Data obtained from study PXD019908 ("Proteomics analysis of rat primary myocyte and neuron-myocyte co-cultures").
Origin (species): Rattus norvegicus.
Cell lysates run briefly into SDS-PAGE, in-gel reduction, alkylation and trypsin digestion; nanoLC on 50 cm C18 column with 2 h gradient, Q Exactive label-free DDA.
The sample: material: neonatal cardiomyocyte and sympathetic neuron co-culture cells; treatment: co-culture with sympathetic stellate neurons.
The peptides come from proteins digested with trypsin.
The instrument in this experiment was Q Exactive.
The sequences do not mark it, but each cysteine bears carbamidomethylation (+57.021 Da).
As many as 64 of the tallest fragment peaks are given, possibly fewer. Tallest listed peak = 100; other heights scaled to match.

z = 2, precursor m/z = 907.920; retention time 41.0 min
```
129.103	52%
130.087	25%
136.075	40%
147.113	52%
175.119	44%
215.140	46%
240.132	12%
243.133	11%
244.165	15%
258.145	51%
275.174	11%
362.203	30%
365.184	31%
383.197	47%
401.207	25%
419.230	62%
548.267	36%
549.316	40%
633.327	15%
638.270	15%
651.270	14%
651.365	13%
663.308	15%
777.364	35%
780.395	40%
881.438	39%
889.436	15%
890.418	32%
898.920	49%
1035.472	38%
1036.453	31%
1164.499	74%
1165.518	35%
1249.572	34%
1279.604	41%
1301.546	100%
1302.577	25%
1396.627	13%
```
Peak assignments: 129.103 y1-H2O | 130.087 y1-NH3 | 147.113 y1 | 215.140 a2 | 243.133 b2 | 258.145 y2-NH3 | 275.174 y2 | 362.203 y3 | 383.197 b4-H2O | 401.207 b4 | 419.230 y4 | 548.267 y5 | 633.327 b6-H2O | 777.364 y7 | 780.395 b7 | 898.920 parent-H2O^2 | 1035.472 y9 | 1164.499 y10 | 1249.572 b11-H2O | 1301.546 y11 | 1396.627 b12
Peptide: ELGTLHEEETQEGSQK
Reliability: 99%
Close rivals: n/a
Mods: none
Matched intensity: 65%
Backbone bonds with an ion: 11 of 15
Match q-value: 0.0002